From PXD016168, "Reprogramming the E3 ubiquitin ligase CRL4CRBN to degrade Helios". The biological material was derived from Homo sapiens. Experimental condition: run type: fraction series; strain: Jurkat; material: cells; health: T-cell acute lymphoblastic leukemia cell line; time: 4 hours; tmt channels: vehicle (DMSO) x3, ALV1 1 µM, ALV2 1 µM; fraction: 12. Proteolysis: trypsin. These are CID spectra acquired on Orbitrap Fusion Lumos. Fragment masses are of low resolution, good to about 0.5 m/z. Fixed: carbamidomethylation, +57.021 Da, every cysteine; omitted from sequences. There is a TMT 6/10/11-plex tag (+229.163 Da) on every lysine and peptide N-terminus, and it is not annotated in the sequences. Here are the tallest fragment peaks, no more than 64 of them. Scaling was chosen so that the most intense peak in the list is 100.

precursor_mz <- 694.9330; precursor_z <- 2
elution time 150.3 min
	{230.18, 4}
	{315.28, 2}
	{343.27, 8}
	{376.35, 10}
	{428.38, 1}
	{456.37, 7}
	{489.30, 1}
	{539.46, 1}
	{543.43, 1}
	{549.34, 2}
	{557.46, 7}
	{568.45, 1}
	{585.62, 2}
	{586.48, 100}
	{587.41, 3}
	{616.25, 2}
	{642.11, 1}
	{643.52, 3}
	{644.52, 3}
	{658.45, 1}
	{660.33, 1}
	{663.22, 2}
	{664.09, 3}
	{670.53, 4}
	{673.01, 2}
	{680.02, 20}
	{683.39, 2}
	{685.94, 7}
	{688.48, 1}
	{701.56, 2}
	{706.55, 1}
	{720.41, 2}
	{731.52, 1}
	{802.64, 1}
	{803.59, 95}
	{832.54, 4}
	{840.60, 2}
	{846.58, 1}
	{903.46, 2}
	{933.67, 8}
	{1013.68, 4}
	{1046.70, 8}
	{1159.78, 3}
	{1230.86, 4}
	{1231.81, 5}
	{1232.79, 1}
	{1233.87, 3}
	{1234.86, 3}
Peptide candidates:
  LLTMDPIK, 99%
Modifications: only the fixed ones
Monoisotopic mass: 1387.8515 Da
Error: -0.0 ppm
Cleavages seen: 6 of 7
Precursor neutral mass: 1387.851 Da
Order not shown by the fragments: P6-I7
Matched peaks:
315.28 → a1
343.27 → b1
376.35 → y1
428.38 → a2
456.37 → b2
539.46 → b3-H2O
557.46 → b3
586.48 → y3
587.41 → y3 isotope
670.53 → b4-H2O
685.94 → prec-H2O²⁺
688.48 → b4
803.59 → b5
832.54 → y5
933.67 → y6
1013.68 → b7
1046.70 → y7